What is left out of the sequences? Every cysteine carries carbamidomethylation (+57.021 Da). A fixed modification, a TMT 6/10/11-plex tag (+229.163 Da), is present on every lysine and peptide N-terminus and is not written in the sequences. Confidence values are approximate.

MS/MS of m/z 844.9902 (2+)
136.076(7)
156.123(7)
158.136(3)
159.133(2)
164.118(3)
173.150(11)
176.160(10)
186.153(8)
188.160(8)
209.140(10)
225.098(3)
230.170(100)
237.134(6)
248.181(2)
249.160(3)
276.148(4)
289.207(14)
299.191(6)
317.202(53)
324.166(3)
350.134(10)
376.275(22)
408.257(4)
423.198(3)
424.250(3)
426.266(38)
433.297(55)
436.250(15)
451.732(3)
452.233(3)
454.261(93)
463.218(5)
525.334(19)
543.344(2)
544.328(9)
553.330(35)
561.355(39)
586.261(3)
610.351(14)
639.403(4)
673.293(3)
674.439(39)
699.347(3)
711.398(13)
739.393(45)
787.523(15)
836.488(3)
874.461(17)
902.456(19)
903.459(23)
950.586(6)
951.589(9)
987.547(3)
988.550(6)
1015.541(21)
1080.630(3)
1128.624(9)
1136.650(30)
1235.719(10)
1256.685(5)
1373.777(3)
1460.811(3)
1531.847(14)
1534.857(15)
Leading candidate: no confident match

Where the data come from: Cleaved with trypsin. Instrument | Q Exactive HF. The software merged each recognised isotope cluster into one peak at charge 1.